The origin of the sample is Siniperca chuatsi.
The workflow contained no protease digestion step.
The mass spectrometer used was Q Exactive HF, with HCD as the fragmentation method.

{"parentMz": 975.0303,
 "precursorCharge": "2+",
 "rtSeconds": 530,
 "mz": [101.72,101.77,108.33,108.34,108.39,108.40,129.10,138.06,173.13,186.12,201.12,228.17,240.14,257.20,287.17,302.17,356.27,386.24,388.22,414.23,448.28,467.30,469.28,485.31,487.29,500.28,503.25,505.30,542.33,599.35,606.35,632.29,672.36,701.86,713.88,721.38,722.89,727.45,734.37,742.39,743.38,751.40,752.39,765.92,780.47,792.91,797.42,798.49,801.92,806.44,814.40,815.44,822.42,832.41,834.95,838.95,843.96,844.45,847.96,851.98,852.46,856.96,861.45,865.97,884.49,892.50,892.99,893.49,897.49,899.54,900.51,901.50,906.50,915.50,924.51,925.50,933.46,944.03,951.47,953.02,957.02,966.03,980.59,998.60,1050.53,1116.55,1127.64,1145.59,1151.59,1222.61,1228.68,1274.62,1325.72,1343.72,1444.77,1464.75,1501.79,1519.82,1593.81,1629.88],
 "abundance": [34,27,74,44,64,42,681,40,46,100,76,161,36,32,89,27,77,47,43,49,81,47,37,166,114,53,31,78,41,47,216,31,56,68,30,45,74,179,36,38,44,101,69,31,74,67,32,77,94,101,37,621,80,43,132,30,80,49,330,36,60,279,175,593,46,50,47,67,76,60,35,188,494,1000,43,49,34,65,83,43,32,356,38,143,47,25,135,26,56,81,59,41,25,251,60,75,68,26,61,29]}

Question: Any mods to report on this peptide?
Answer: No, there is none to report.

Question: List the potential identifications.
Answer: VKKEGGKATVETDTGKTVT (near certain, 99%)

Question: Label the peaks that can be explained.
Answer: 448.28 = y(4); 505.30 = y(5) +G; 606.35 = y(6) +T; 721.38 = y(7) +D; 822.42 = y(8) +T; 951.47 = y(9) +E; 1050.53 = y(10) +V; 1151.59 = y(11) +T; 1222.61 = y(12) +A; 1464.75 = y(15) +GGK; 1593.81 = y(16) +E; 861.45 = y(17)++ +K; 925.50 = y(18)++ +K; 228.17 = b(2) +VK; 356.27 = b(3) +K; 485.31 = b(4) +E; 542.33 = b(5) +G; 599.35 = b(6) +G; 727.45 = b(7) +K; 798.49 = b(8) +A; 899.54 = b(9) +T; 998.60 = b(10) +V; 1127.64 = b(11) +E; 1228.68 = b(12) +T; 1343.72 = b(13) +D; 672.36 = b(13)++; 1444.77 = b(14) +T; 722.89 = b(14)++; 1501.79 = b(15) +G; 751.40 = b(15)++; 1629.88 = b(16) +K; 815.44 = b(16)++; 865.97 = b(17)++ +T; 915.50 = b(18)++ +V; 201.12 = y(2)-H2O; 302.17 = y(3)-H2O; 487.29 = y(5)-H2O; 933.46 = y(9)-H2O; 467.30 = b(4)-H2O; 780.47 = b(8)-H2O; 980.59 = b(10)-H2O; 1325.72 = b(13)-H2O; 713.88 = b(14)-H2O++; 742.39 = b(15)-H2O++; 806.44 = b(16)-H2O++; 856.96 = b(17)-H2O++; 906.50 = b(18)-H2O++; 966.03 = precursor-H2O++; 186.12 = GK internal; 257.20 = KK internal; 287.17 = TGK internal; 386.24 = KKE internal; 388.22 = TGKT internal

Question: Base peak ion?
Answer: The peak at m/z 915.50 is the ion b(18)++, which here means the first 18 residues (VKKEGGKATVETDTGKTV), charge 2+.

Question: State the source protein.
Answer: Fast skeletal muscle myosin heavy chain isoform 2 (G0YU49), residues 53 to 71 (shared; other genes: 3).

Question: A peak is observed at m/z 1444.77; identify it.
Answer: Assignment for m/z 1444.77: b(14), i.e. the first 14 residues (VKKEGGKATVETDT), charge 1+.

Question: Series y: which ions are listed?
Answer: y4, y5, y6, y7, y8, y9, y10, y11, y12, y15, y16, y17 and y18.